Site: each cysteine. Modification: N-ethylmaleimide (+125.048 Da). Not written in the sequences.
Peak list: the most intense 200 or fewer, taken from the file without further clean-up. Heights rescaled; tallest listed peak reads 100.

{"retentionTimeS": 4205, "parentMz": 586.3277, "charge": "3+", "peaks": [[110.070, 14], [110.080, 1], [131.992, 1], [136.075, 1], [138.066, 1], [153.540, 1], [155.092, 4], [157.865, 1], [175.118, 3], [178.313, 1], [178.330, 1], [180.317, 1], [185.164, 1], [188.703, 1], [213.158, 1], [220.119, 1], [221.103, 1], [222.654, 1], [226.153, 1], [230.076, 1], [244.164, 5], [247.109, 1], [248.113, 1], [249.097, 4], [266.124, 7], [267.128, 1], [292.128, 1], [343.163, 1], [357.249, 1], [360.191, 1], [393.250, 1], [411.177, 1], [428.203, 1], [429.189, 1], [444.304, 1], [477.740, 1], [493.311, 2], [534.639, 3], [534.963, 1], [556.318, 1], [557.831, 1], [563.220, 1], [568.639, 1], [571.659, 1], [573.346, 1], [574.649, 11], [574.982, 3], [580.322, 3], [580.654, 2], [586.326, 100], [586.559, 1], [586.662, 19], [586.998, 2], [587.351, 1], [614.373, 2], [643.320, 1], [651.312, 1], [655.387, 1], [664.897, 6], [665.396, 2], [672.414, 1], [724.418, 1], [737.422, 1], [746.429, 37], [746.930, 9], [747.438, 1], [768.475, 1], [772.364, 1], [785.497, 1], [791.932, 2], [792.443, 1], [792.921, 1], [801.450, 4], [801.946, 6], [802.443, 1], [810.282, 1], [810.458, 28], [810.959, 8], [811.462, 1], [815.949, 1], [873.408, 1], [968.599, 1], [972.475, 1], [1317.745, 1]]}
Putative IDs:
1) HQYTLETVLVELRR 0.99
Modifications: none; Monoisotopic mass: 1755.9632 Da; Bond coverage: 12 of 13; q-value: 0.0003; Residues the ladder does not order: L12-R13
Fragment ions: 110.070 is imm(H) | 136.075 is imm(Y) | 175.118 is y1 | 185.164 is int(VL-CO) | 213.158 is int(VL) | 222.654 is y3^2 | 248.113 is b2-H2O | 249.097 is b2-NH3 | 266.124 is b2 | 267.128 is b2 isotope | 292.128 is int(QY) | 393.250 is y6^2 | 411.177 is b3-H2O | 428.203 is b7-H2O^2 | 429.189 is b3 | 444.304 is y3 | 477.740 is b8-H2O^2 | 493.311 is y8^2 | 556.318 is y4-NH3 | 557.831 is y9^2 | 573.346 is y4 | 580.322 is prec-H2O^3 | 580.654 is prec-H2O^3 isotope | 586.326 is prec^3 | 586.662 is prec^3 isotope | 586.998 is prec^3 2nd isotope | 614.373 is y10^2 | 643.320 is b5 | 655.387 is y5-NH3 | 664.897 is y11^2 | 665.396 is y11^2 isotope | 672.414 is y5 | 737.422 is y12-H2O^2 | 746.429 is y12^2 | 746.930 is y12^2 isotope | 747.438 is y12^2 2nd isotope | 768.475 is y6-NH3 | 772.364 is b6 | 785.497 is y6 | 791.932 is b13^2 | 801.450 is y13-H2O^2 | 801.946 is y13-NH3^2 | 802.443 is y13-NH3^2 isotope | 810.458 is y13^2 | 810.959 is y13^2 isotope | 811.462 is y13^2 2nd isotope | 873.408 is b7 | 972.475 is b8

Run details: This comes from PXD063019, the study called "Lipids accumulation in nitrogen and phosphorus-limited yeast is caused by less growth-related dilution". The study's record names Yarrowia lipolytica and Rhodotorula toruloides. Experimental condition: strain: IFO0880; material: cells; method: label-free data-dependent acquisition, Orbitrap Fusion Lumos. Enzymatic digestion was performed using trypsin. Precursor fragmentation: HCD.